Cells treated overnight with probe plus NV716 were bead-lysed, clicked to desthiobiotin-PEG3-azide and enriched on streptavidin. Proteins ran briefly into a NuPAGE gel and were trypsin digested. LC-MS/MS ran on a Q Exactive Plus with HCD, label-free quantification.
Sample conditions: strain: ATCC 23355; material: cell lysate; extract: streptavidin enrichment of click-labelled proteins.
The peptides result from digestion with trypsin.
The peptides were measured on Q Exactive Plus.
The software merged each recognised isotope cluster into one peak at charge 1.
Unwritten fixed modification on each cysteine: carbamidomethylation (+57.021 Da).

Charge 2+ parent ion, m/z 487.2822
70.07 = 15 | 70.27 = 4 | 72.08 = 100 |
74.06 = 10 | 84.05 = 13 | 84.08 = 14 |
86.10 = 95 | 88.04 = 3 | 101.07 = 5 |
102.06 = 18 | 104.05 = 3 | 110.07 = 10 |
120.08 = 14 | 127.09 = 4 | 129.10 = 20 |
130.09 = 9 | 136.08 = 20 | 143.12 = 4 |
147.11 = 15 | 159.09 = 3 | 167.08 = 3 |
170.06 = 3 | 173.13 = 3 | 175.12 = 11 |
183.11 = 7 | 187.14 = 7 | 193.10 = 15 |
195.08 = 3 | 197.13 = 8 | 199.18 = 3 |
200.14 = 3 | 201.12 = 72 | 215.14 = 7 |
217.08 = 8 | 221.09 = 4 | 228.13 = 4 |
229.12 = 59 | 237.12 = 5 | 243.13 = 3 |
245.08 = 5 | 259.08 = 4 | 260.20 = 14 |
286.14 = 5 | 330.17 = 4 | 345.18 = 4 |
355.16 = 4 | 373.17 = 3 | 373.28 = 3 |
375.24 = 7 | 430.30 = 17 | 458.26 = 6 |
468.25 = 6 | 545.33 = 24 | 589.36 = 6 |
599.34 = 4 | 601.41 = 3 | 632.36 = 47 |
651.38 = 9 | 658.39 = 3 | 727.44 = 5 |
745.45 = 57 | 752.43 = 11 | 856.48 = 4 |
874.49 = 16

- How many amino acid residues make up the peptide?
  9 amino acid residues.

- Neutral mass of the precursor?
  With 1.00728 as the proton mass, (m/z − 1.00728) × 2 = 972.550 Da.

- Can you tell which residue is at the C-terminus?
  Lysine, written K.

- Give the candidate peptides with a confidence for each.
  VEISN(+0.98)GLLK
ID confidence: near certain
Other candidates: n/a

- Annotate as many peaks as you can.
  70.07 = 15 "?" | 70.27 = 4 "?" | 72.08 = 100 "imm. V" |
74.06 = 10 "?" | 84.05 = 13 "imm. E-H2O" | 84.08 = 14 "imm. K-NH3" |
86.10 = 95 "imm. L/I" | 88.04 = 3 "?" | 101.07 = 5 "?" |
102.06 = 18 "imm. E" | 104.05 = 3 "?" | 110.07 = 10 "?" |
120.08 = 14 "?" | 127.09 = 4 "?" | 129.10 = 20 "y1-H2O" |
130.09 = 9 "y1-NH3" | 136.08 = 20 "?" | 143.12 = 4 "?" |
147.11 = 15 "y1" | 159.09 = 3 "?" | 167.08 = 3 "?" |
170.06 = 3 "?" | 173.13 = 3 "?" | 175.12 = 11 "?" |
183.11 = 7 "?" | 187.14 = 7 "?" | 193.10 = 15 "?" |
195.08 = 3 "?" | 197.13 = 8 "?" | 199.18 = 3 "?" |
200.14 = 3 "?" | 201.12 = 72 "a2" | 215.14 = 7 "internal EI-CO" |
217.08 = 8 "?" | 221.09 = 4 "?" | 228.13 = 4 "?" |
229.12 = 59 "b2" | 237.12 = 5 "?" | 243.13 = 3 "internal EI" |
245.08 = 5 "?" | 259.08 = 4 "?" | 260.20 = 14 "y2" |
286.14 = 5 "internal N(+0.98)GL" | 330.17 = 4 "internal EIS" | 345.18 = 4 "?" |
355.16 = 4 "?" | 373.17 = 3 "internal ISN(+0.98)G" | 373.28 = 3 "y3" |
375.24 = 7 "?" | 430.30 = 17 "y4" | 458.26 = 6 "?" |
468.25 = 6 "?" | 545.33 = 24 "y5" | 589.36 = 6 "?" |
599.34 = 4 "?" | 601.41 = 3 "?" | 632.36 = 47 "y6" |
651.38 = 9 "?" | 658.39 = 3 "?" | 727.44 = 5 "y7-H2O" |
745.45 = 57 "y7" | 752.43 = 11 "?" | 856.48 = 4 "y8-H2O" |
874.49 = 16 "y8"